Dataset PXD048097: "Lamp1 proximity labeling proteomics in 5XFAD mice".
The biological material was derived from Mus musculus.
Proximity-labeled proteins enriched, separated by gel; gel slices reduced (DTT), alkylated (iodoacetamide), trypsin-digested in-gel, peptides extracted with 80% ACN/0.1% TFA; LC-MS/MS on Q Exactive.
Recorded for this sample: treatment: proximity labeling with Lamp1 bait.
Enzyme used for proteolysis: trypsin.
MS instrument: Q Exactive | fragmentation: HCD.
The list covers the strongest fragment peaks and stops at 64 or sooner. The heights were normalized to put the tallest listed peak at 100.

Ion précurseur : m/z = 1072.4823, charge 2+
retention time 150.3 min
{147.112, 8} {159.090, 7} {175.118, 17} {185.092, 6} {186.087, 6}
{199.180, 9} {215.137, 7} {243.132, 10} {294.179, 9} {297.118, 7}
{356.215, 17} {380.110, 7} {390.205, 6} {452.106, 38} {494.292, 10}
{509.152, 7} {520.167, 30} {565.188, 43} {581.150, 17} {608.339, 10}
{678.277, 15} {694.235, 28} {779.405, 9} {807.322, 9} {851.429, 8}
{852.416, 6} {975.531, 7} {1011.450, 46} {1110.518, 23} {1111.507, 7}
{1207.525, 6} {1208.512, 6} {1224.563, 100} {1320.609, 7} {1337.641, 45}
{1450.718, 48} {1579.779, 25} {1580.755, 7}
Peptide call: GQC[+47.9847]DLELINVC[+57.0215]NENSLFK
Confidence in the match: 0.90
Formula: C88H142N24O34S2 | Calculated monoisotopic mass: 2142.9562 Da | Mass error: -2.9 ppm | Share of listed intensity explained: 77% | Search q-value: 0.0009 | Measured neutral mass: 2142.950 Da
Ion assignments: y1 +K at 147.112, y2 +F at 294.179, y4 +SL at 494.292, y5 +N at 608.339, y7 +NE at 851.429, y8 +C[+57.0215] at 1011.450, y9 +V at 1110.518, y10 +N at 1224.563, y11 +I at 1337.641, y12 +L at 1450.718, y13 +E at 1579.779, b2 +GQ at 186.087, b4 +C[+47.9847]D at 452.106, b5 +L at 565.188, b6 +E at 694.235, b7 +L at 807.322, y10-17 at 1207.525, y11-17 at 1320.609, int. LE-28 at 215.137, int. LE at 243.132, int. LEL at 356.215, int. C[+47.9847]DL at 380.110, int. C[+47.9847]DLE at 509.152